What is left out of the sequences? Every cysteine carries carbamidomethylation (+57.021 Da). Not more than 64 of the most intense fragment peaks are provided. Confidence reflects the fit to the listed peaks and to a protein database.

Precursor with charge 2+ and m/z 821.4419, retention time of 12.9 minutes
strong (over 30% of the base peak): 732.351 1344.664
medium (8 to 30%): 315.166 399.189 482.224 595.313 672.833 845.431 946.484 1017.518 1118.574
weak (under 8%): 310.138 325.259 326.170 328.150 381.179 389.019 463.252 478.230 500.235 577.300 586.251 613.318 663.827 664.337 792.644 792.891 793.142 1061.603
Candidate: VVVPETATIPGDSQTK, 90%
Modifications: none; Monoisotopic mass: 1640.8621 Da; Precursor mass error: +4.3 ppm; Backbone bonds with an ion: 7 of 15; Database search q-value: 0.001; Observed mass: 1640.869 Da; Order not fixed by the main ion series: P4-E5, P10-D12, S13-K16
Matched peaks:
* 310.14 = internal PET-18
* 326.17 = internal VPE
* 328.15 = internal PET
* 399.19 = internal PETA
* 463.25 = y4
* 500.24 = internal PETAT
* 613.32 = internal PETATI
* 663.83 = y13-18^2
* 672.83 = y13^2
* 732.35 = y7
* 845.43 = y8
* 946.48 = y9
* 1017.52 = y10
* 1118.57 = y11
* 1344.66 = y13

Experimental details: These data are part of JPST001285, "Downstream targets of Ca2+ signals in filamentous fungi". The sample: organism: Aspergillus nidulans. Digestion: trypsin. How were the spectra acquired? On Q Exactive, using HCD.